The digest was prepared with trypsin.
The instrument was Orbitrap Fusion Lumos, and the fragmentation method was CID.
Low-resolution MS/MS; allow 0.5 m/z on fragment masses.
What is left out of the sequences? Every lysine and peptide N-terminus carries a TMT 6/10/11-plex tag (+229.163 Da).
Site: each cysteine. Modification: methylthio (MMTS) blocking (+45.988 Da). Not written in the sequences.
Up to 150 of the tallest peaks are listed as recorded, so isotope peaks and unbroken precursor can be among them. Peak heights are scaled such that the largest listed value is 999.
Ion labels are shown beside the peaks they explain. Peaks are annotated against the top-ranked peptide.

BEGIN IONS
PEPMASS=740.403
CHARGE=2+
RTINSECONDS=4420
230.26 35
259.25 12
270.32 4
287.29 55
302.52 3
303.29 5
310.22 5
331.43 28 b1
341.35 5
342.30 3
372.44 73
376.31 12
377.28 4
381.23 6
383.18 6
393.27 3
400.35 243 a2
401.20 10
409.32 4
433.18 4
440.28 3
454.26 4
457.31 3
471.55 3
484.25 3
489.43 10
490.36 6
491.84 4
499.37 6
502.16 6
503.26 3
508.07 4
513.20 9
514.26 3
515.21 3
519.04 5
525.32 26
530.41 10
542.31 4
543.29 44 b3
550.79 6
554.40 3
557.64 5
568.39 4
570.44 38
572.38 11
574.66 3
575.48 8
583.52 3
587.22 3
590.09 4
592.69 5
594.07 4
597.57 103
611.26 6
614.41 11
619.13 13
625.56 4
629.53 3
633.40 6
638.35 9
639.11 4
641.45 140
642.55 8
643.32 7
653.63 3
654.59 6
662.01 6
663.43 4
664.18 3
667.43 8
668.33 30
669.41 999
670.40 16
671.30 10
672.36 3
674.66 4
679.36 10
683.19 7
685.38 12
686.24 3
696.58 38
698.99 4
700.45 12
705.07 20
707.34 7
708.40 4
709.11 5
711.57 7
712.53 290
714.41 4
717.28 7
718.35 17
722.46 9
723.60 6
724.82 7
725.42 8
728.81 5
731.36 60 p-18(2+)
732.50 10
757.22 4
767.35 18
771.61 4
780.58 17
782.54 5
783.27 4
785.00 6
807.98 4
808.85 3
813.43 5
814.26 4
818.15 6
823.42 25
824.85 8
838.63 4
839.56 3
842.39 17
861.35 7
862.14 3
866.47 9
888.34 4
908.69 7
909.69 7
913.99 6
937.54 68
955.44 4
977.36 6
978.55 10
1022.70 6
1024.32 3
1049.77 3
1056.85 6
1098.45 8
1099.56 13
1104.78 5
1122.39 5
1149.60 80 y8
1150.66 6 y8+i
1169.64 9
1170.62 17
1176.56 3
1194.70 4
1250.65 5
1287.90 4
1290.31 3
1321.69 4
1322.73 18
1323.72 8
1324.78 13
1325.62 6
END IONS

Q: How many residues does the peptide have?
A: 9 residues in total.

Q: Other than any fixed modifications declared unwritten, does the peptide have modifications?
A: Negative.

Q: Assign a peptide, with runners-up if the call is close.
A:
1) TPDAVELCK	0.99

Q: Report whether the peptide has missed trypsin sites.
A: None were missed.

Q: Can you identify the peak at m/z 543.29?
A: Ion: b3. m/z: 543.29. Corresponds to the first 3 residues (TPD), charge 1+.

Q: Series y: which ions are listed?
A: y8.

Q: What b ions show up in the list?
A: b1 and b3.